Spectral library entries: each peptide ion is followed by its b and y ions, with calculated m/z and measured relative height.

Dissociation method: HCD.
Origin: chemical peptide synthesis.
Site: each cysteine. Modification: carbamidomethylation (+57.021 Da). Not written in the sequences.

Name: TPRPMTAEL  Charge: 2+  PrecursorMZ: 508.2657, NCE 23
- 132.102  0.60 "y1"
- 261.145  0.13 "y2"
- 332.182  0.04 "y3"
- 342.679  0.05 "b6^2+"
- 355.209  0.06 "b3"
- 378.197  0.17 "b7^2+"
- 442.718  0.78 "b8^2+"
- 457.742  0.02 "y8^2+"
- 583.302  0.11 "b5"
- 661.323  0.02 "y6"
- 684.350  0.28 "b6"
- 755.387  0.92 "b7"
- 817.424  0.03 "y7"
- 884.429  1.00 "b8"

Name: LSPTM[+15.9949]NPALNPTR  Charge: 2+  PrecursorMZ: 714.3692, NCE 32
- 175.119  0.04 "y1"
- 201.123  0.04 "b2"
- 276.167  0.01 "y2"
- 373.219  0.27 "y3"
- 384.722  0.04 "y7^2+"
- 399.224  0.01 "b4"
- 441.743  0.01 "y8^2+"
- 487.262  0.21 "y4"
- 515.261  0.04 "y9^2+"
- 546.259  0.01 "b5"
- 565.785  0.06 "y10^2+"
- 600.346  0.09 "y5"
- 614.311  1.00 "y11^2+"
- 657.827  0.11 "y12^2+"
- 660.302  0.02 "b6"
- 671.383  0.08 "y6"
- 768.436  0.76 "y7"
- 828.392  0.01 "b8"
- 882.479  0.34 "y8"
- 941.476  0.01 "b9"
- 1029.515  0.13 "y9"
- 1055.519  0.01 "b10"
- 1130.562  0.09 "y10"
- 1227.615  0.07 "y11"
- 1314.647  0.01 "y12"

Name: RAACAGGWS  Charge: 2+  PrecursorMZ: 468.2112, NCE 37
- 106.050  0.18 "y1"
- 228.146  0.02 "b2"
- 230.110  0.05 "b4^2+"
- 265.629  0.06 "b5^2+"
- 292.129  0.04 "y2"
- 294.140  0.03 "b6^2+"
- 299.183  0.04 "b3"
- 415.690  0.03 "b8^2+"
- 459.213  0.19 "b4"
- 530.250  0.08 "b5"
- 587.272  0.25 "b6"
- 644.293  1.00 "b7"
- 830.373  0.03 "b8"

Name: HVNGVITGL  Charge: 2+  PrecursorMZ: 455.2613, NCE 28
- 132.102  0.51 "y1"
- 189.123  0.74 "y2"
- 237.135  0.26 "b2"
- 254.137  0.04 "b5^2+"
- 290.171  0.35 "y3"
- 310.679  0.04 "b6^2+"
- 361.203  0.16 "b7^2+"
- 403.255  0.03 "y4"
- 408.199  0.15 "b4"
- 507.267  1.00 "b5"
- 620.352  0.65 "b6"
- 721.399  0.18 "b7"
- 778.421  0.17 "b8"

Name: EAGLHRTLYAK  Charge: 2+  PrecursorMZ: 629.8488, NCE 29
- 147.113  0.89 "y1"
- 218.150  1.00 "y2"
- 258.108  0.31 "b3"
- 381.213  0.50 "y3"
- 439.746  0.36 "b8^2+"
- 444.756  0.26 "y7^2+"
- 501.298  0.11 "y8^2+"
- 508.251  0.12 "b5"
- 521.277  0.94 "b9^2+"
- 529.809  0.57 "y9^2+"
- 556.796  0.92 "b10^2+"
- 565.327  0.87 "y10^2+"
- 751.446  0.37 "y6"
- 878.484  0.60 "b8"
- 888.505  0.74 "y7"
- 1041.548  0.77 "b9"
- 1058.611  0.12 "y9"
- 1112.585  0.83 "b10"

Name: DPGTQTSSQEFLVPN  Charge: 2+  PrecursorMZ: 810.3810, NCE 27
- 133.061  0.05 "y1"
- 213.087  0.05 "b2"
- 230.114  1.00 "y2"
- 329.182  0.04 "y3"
- 499.215  0.01 "b5"
- 600.262  0.01 "b6"
- 774.326  0.01 "b8"
- 902.385  0.02 "b9"
- 1031.428  0.09 "b10"
- 1178.496  0.07 "b11"
- 1291.580  0.07 "b12"
- 1390.649  0.09 "b13"